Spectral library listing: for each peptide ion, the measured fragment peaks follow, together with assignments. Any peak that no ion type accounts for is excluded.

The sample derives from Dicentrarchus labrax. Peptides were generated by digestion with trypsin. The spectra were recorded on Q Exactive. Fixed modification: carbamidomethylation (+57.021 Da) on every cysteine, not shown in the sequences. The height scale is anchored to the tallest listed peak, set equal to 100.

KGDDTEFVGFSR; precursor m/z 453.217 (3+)
```text
102.055 -> 14 <Imm-E>
120.081 -> 100 <Imm-F>
129.102 -> 98 <int(VG-CO)>
157.097 -> 14 <int(VG)>
158.092 -> 6 <y1-NH3>
175.119 -> 13 <y1>
177.102 -> 7 <int(GF-CO)>
205.097 -> 4 <int(GF)>
245.124 -> 12 <y2-NH3>
262.151 -> 10 <y2>
301.150 -> 5 <b3>
409.219 -> 11 <y3>
416.177 -> 6 <b4>
448.230 -> 4 <y4-H2O>
449.211 -> 4 <y4-NH3>
466.240 -> 100 <y4>
499.214 -> 8 <b5-H2O>
517.225 -> 5 <b5>
565.309 -> 25 <y5>
628.257 -> 8 <b6-H2O>
646.266 -> 28 <b6>
712.376 -> 9 <y6>
765.338 -> 4 <a7>
775.324 -> 6 <b7-H2O>
793.334 -> 19 <b7>
```
Assignment confidence: 0.99

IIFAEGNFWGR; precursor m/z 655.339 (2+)
```text
102.055 -> 3 <Imm-E>
120.081 -> 59 <Imm-F>
158.093 -> 2 <y1-NH3>
159.091 -> 4 <Imm-W>
173.092 -> 4 <int(AE-CO)>
175.119 -> 9 <y1>
191.118 -> 19 <int(FA-CO)>
199.180 -> 100 <a2>
201.087 -> 3 <int(AE)>
219.113 -> 17 <int(FA)>
227.175 -> 47 <b2>
232.140 -> 11 <y2>
233.165 -> 8 <int(IF-CO)>
261.160 -> 5 <int(IF)>
262.118 -> 2 <int(NF)>
319.140 -> 2 <int(GNF)>
332.196 -> 4 <int(IFA)>
348.155 -> 5 <int(FAE)>
374.243 -> 9 <b3>
401.194 -> 3 <y3-NH3>
418.220 -> 10 <y3>
445.281 -> 2 <b4>
556.308 -> 6 <b5-H2O>
565.288 -> 8 <y4>
679.332 -> 6 <y5>
736.352 -> 42 <y6>
847.383 -> 4 <y7-H2O>
848.374 -> 2 <y7-NH3>
865.394 -> 38 <y7>
919.402 -> 2 <y8-NH3>
936.432 -> 40 <y8>
1066.473 -> 2 <y9-NH3>
1083.500 -> 66 <y9>
1196.578 -> 3 <y10>
```
Assignment confidence: 0.99

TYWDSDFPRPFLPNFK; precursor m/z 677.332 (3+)
```text
147.113 -> 14 <y1>
159.092 -> 38 <Imm-W>
237.123 -> 100 <a2>
265.118 -> 8 <b2>
294.181 -> 19 <y2>
359.171 -> 5 <int(PNF)>
408.223 -> 3 <y3>
488.247 -> 5 <y4-NH3>
505.276 -> 24 <y4>
631.854 -> 5 <y10^2>
732.883 -> 5 <y12^2>
733.385 -> 8 <y12^2 iso1>
790.399 -> 8 <y13^2>
790.900 -> 10 <y13^2 iso1>
862.480 -> 3 <y7>
883.436 -> 8 <y14^2>
883.938 -> 11 <y14^2 iso1>
1115.638 -> 8 <y9>
```
Assignment confidence: 0.99